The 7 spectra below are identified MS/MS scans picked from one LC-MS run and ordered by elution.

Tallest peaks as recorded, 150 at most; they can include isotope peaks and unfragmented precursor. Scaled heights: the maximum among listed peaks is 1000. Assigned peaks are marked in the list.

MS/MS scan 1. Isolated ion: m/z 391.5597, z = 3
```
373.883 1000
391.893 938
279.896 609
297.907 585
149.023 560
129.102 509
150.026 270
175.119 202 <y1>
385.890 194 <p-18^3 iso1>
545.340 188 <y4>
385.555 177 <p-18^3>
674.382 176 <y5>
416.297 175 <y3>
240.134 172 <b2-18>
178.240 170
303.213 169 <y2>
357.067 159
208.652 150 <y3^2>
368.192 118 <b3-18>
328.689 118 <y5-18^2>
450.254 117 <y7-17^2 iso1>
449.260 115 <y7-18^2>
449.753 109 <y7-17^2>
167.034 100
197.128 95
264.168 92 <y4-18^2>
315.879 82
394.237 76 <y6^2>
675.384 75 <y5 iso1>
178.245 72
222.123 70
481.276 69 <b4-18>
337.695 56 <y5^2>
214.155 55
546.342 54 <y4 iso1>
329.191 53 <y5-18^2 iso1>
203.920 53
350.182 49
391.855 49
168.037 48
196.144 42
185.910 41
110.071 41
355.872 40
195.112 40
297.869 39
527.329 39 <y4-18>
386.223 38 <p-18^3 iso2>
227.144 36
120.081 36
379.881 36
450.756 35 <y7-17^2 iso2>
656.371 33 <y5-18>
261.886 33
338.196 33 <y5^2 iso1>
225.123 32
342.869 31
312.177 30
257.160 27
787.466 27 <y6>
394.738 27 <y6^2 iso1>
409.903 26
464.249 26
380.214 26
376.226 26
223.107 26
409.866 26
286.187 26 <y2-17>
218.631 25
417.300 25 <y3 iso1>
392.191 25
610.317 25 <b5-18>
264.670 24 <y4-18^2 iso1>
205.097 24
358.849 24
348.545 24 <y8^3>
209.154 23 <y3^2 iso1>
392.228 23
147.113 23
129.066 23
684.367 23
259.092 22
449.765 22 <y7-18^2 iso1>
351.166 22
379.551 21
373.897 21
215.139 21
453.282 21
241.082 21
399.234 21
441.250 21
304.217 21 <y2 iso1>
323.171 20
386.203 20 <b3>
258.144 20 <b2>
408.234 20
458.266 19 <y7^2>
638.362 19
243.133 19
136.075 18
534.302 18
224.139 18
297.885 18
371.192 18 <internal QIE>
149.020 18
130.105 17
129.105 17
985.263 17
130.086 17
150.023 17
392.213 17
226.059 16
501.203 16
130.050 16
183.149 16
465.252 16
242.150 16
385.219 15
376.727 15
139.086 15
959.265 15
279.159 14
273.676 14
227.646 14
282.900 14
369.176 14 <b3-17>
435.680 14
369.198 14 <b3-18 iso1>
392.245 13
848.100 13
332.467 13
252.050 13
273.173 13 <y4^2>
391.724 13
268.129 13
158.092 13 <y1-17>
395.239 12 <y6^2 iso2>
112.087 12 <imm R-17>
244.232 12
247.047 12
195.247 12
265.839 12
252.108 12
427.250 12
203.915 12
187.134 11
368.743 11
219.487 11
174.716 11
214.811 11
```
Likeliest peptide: EKQIEELKR
Match confidence: 99%
Chemical formula: C50H89N15O17
Mass error: +1.0 ppm
Matched intensity: 31%
Cleavages seen: 8 of 8
Protein's organism: Homo sapiens
Stretches of unproven order: none

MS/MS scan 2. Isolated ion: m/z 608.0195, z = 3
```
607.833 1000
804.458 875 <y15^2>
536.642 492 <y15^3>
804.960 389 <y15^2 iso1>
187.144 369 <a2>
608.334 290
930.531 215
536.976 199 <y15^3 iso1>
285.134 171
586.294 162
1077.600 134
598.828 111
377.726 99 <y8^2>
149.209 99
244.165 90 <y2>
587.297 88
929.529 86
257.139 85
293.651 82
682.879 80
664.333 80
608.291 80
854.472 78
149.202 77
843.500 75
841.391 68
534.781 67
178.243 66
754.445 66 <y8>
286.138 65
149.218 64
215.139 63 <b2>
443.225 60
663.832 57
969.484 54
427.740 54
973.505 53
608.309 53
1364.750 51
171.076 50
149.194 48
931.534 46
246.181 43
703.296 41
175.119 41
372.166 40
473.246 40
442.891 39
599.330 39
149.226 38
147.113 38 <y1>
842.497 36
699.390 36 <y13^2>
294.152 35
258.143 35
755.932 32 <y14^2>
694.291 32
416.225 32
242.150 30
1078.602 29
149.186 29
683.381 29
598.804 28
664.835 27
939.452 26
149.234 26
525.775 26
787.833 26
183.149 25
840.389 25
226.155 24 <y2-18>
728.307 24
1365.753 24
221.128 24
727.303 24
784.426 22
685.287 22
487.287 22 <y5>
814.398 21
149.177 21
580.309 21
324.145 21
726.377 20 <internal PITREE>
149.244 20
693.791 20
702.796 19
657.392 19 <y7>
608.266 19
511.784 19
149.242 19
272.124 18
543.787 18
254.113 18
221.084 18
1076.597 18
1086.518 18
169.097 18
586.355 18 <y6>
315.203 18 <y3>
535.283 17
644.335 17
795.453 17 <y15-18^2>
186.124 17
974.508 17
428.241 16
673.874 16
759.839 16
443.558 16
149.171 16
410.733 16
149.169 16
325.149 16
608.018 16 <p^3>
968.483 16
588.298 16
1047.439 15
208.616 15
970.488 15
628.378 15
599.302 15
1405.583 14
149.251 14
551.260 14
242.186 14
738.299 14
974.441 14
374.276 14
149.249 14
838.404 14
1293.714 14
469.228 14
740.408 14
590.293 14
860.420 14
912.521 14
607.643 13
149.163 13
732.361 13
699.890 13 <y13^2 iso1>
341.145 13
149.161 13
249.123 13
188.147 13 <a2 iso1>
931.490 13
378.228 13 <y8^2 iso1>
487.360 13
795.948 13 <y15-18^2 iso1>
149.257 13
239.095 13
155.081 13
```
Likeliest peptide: TIPITREEKPAVTAAPK
Match confidence: 99%
Chemical formula: C81H140N22O25
Mass error: +0.4 ppm
Matched intensity: 34%
Cleavages seen: 10 of 16
Protein's organism: Homo sapiens
Stretches of unproven order: T1-I2, T5-K9, T13-A14

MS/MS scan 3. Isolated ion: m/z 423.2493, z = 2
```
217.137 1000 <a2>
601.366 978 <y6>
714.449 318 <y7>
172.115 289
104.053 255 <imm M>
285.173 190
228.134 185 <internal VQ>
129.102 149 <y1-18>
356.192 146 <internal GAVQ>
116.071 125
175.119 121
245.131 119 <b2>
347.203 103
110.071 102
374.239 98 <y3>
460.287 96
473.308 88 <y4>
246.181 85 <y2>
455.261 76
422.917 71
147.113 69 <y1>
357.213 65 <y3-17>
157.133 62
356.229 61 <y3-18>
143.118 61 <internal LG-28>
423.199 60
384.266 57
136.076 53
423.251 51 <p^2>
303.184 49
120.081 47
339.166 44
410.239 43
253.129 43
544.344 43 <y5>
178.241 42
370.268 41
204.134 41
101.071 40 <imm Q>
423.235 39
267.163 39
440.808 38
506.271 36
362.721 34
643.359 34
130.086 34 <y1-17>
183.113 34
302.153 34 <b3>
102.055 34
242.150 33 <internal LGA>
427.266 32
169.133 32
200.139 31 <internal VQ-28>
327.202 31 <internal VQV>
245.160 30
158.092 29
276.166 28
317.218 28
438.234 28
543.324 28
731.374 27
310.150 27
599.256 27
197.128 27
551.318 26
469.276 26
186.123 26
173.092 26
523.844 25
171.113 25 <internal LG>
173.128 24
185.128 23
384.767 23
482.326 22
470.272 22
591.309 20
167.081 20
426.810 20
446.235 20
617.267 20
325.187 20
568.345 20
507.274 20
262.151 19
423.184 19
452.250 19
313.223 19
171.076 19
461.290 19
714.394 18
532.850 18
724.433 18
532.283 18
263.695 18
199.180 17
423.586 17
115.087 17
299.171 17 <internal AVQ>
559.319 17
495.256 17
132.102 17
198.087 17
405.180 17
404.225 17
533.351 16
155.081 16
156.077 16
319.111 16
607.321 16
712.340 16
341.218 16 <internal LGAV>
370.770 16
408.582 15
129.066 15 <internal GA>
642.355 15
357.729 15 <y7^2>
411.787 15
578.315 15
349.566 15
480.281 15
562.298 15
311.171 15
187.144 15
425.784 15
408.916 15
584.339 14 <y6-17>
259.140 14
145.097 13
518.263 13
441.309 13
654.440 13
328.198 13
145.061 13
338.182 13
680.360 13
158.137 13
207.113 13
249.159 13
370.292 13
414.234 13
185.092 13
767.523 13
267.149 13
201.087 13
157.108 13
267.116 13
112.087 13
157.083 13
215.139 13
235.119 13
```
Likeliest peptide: MLGAVQVK
Match confidence: 99%
Chemical formula: C37H68N10O10S
Mass error: -0.0 ppm
Matched intensity: 52%
Cleavages seen: 7 of 7
Protein's organism: Homo sapiens
Stretches of unproven order: none

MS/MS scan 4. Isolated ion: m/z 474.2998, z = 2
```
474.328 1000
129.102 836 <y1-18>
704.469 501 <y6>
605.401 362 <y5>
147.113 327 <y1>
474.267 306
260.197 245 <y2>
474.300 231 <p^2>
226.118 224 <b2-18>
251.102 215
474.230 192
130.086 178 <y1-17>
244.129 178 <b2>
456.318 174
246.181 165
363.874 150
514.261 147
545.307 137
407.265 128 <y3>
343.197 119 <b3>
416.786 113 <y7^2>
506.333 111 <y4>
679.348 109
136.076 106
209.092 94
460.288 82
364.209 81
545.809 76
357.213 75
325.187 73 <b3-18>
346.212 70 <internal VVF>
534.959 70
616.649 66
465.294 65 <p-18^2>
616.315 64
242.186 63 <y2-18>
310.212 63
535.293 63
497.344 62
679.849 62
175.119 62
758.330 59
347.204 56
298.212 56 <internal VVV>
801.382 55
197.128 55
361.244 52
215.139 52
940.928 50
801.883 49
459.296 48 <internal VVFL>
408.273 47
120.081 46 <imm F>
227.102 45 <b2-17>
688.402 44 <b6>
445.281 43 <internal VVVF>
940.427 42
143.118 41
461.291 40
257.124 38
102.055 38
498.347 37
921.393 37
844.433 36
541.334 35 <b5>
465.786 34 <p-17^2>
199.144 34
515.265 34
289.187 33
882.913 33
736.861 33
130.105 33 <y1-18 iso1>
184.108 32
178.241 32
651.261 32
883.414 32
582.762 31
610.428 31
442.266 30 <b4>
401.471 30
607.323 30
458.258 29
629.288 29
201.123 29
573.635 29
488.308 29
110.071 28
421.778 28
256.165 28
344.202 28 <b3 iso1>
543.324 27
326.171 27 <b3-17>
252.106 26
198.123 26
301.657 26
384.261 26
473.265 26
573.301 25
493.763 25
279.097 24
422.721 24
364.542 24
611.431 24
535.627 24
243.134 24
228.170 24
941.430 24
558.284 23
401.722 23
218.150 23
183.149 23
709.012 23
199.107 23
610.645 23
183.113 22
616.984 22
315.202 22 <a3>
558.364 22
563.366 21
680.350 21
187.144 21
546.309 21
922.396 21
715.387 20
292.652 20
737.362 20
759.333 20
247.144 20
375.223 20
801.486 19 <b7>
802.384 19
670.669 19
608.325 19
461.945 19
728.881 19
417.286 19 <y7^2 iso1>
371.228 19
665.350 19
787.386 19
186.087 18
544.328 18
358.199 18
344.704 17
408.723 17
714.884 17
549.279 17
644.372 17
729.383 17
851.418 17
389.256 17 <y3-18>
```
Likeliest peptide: DKVVVFLK
Match confidence: 99%
Chemical formula: C46H78N10O11
Mass error: -0.1 ppm
Matched intensity: 41%
Cleavages seen: 7 of 7
Protein's organism: Homo sapiens
Stretches of unproven order: none

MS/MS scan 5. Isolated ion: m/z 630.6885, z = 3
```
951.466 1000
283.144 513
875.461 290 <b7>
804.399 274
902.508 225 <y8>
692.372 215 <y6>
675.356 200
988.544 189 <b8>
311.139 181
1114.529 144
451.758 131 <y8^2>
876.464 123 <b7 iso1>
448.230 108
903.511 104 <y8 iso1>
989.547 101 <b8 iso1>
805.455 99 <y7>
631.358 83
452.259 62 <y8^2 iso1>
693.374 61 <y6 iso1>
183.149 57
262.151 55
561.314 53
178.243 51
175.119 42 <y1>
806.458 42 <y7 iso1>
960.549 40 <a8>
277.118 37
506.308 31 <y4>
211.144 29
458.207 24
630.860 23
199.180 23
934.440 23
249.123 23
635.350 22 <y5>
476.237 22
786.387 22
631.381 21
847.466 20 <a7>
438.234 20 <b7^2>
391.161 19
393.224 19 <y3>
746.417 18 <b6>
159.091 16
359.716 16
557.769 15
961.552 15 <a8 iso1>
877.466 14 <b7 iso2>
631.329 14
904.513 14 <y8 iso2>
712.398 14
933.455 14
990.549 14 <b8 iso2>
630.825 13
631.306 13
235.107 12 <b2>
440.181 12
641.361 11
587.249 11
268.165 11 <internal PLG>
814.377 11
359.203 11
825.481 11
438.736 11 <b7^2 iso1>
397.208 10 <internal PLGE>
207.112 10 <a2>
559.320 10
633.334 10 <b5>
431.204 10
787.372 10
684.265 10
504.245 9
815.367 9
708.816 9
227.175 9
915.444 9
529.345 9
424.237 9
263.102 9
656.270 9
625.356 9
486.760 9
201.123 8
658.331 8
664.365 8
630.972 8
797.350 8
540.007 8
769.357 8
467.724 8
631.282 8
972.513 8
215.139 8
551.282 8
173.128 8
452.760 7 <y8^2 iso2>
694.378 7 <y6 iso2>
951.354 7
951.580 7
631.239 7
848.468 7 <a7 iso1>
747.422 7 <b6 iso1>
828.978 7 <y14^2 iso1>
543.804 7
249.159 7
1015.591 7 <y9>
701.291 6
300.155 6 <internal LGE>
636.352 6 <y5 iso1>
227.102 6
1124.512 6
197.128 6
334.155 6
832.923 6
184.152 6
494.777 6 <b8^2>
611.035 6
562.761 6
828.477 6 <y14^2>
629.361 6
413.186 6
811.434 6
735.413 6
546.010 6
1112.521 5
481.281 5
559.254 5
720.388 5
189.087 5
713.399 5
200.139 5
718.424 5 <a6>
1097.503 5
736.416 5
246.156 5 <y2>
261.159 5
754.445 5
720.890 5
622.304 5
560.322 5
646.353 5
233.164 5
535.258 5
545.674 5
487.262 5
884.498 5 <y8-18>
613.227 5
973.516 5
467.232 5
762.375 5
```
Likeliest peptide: YALREIEIPLGELFAR
Match confidence: 99%
Chemical formula: C88H140N22O24
Mass error: +1.4 ppm
Matched intensity: 36%
Cleavages seen: 12 of 15
Protein's organism: Homo sapiens
Stretches of unproven order: Y1-A2, L3-E5
Probably mixed in: FYFENLWSR (2+, m/z 631.30): y2 at 262.151, b2 at 311.139, y3 at 448.230, b3 at 458.207, y4 at 561.314, b4 at 587.249, y5 at 675.356, b5 at 701.291, y6 at 804.399, b6 at 814.377, y7 at 951.466, y8 at 1114.529

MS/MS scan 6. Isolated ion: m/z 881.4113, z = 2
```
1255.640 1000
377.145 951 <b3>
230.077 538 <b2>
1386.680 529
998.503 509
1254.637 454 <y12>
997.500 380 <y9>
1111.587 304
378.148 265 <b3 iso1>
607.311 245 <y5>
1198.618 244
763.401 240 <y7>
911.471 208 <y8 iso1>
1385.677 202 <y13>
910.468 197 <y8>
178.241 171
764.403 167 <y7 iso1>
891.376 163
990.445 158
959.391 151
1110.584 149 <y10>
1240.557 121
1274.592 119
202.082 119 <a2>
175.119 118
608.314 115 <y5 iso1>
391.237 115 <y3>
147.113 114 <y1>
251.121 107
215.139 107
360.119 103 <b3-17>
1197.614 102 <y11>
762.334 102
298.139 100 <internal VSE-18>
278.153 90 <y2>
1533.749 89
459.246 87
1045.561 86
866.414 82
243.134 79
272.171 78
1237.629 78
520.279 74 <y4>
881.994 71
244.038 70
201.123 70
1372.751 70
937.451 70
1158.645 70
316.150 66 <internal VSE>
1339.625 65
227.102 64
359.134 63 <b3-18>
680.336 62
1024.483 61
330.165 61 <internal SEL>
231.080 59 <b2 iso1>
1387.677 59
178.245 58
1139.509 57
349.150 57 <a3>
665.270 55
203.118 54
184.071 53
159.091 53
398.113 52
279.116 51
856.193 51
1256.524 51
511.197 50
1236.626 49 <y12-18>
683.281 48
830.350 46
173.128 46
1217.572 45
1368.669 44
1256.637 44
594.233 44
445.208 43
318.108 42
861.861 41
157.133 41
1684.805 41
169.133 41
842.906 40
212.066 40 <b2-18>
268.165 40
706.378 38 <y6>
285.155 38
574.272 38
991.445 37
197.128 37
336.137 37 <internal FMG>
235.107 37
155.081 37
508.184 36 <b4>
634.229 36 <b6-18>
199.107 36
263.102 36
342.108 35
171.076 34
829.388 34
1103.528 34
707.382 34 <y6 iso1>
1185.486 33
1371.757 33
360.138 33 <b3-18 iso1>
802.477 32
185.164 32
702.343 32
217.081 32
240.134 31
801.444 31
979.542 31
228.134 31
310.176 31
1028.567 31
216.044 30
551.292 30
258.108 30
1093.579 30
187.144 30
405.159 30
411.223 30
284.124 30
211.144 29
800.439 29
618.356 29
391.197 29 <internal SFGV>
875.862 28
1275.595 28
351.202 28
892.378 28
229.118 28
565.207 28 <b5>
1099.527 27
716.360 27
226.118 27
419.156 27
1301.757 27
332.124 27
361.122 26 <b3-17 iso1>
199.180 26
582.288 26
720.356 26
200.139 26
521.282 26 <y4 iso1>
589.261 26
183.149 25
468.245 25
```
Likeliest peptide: NDFMGSLSFGVSELMK
Match confidence: 99%
Chemical formula: C77H120N18O25S2
Mass error: -1.9 ppm
Matched intensity: 41%
Cleavages seen: 14 of 15
Protein's organism: Homo sapiens
Stretches of unproven order: N1-D2

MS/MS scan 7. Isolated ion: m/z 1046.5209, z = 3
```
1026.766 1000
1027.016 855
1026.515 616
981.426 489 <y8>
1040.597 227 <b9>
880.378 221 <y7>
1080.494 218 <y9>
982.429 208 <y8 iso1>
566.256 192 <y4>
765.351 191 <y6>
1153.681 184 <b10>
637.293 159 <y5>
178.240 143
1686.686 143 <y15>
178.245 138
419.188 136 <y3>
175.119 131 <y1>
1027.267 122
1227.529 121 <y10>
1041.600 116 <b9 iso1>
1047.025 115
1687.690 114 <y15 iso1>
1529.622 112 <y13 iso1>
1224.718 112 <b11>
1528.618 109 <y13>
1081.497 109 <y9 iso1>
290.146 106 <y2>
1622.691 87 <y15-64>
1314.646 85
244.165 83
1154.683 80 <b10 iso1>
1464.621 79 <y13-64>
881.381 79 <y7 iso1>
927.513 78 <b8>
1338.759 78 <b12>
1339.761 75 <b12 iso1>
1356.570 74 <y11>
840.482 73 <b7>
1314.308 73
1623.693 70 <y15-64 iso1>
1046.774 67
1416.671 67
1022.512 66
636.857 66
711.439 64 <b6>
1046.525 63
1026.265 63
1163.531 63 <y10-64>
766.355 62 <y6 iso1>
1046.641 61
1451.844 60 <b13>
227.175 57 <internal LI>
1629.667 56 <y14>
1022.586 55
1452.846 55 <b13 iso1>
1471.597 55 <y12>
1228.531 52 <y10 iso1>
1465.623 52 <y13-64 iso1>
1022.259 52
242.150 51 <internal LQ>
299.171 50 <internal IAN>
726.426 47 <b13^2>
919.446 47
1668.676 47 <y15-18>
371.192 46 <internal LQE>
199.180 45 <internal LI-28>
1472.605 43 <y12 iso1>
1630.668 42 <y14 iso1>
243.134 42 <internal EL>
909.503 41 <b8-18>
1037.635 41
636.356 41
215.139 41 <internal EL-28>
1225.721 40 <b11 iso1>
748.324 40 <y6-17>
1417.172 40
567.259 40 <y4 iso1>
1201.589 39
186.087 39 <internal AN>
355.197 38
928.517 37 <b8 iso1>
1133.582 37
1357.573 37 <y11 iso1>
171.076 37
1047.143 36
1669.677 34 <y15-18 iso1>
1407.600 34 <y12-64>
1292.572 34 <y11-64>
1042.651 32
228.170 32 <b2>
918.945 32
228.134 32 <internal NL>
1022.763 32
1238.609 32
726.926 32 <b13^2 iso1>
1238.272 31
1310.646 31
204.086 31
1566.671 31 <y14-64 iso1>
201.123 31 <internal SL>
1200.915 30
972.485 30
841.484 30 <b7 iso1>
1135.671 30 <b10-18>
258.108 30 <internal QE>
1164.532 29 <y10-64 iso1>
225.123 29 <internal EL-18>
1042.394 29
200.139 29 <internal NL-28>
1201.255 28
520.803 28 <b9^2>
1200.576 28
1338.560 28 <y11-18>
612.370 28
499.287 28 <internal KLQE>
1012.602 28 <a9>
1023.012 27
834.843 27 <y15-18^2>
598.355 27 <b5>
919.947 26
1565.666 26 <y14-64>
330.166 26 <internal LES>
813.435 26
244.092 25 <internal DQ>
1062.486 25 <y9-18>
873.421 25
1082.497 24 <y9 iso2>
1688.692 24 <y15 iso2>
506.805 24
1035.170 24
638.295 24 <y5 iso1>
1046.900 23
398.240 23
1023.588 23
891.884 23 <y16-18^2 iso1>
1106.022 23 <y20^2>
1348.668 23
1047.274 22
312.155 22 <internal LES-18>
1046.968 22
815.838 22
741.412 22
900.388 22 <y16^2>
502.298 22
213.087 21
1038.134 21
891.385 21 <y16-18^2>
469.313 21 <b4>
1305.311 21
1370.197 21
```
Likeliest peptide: VKLQELESLIANLGTGDEM[+15.9949]VTDQAFEDR
Match confidence: 90%
Chemical formula: C133H217N35O50S
Mass error: +5.6 ppm
Matched intensity: 56%
Cleavages seen: 25 of 27
Protein's organism: Homo sapiens
Stretches of unproven order: V1-K2, L3-Q4

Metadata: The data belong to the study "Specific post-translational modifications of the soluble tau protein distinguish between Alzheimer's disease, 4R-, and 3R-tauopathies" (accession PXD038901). The sample analysed here came from Homo sapiens. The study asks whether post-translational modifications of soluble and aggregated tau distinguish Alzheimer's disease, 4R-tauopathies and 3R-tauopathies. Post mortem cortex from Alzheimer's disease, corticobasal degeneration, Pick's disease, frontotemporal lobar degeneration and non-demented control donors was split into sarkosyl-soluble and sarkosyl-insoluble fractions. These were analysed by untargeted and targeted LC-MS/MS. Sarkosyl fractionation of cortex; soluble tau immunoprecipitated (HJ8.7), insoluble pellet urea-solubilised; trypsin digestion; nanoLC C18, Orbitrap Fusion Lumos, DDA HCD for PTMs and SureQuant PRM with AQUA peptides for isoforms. Recorded for this sample: material: post mortem brain cortex. The digestion used trypsin. Fragmentation was carried out by HCD, with Orbitrap Fusion Lumos as the instrument.